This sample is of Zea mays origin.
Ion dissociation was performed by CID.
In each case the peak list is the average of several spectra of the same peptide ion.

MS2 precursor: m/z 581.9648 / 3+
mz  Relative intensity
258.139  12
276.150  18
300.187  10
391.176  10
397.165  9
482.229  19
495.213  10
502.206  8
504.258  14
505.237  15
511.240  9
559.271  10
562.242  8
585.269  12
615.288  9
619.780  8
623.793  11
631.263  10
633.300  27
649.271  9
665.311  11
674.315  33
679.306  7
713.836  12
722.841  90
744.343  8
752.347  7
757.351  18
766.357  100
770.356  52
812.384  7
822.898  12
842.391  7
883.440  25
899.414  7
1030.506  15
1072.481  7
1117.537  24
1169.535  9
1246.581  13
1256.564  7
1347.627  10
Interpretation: VLSPTESFIHELDEK
Estimated confidence: firm
Close rivals: n/a
PTMs: none; Molecular formula: C78H122N18O27
Marked peaks: 766.357 = y13++; 722.841 = y12++; 770.356 = y6; 674.315 = y11++; 633.300 = y5; 883.440 = y7; 1117.537 = y9; 482.229 = y12+++; 757.351 = y13-H2O++; 276.150 = y2; 1030.506 = y8; 504.258 = y4; 1246.581 = y10; 713.836 = y12-H2O++; 822.898 = y14++; 258.139 = y2-H2O; 623.793 = y10++; 665.311 = y11-H2O++; 1347.627 = y11; 559.271 = y9++; 300.187 = b3; 495.213 = internal-HELD; 391.176 = y3; 511.240 = y13+++; 615.288 = y5-H2O; 562.242 = internal-PTESF; 752.347 = y6-H2O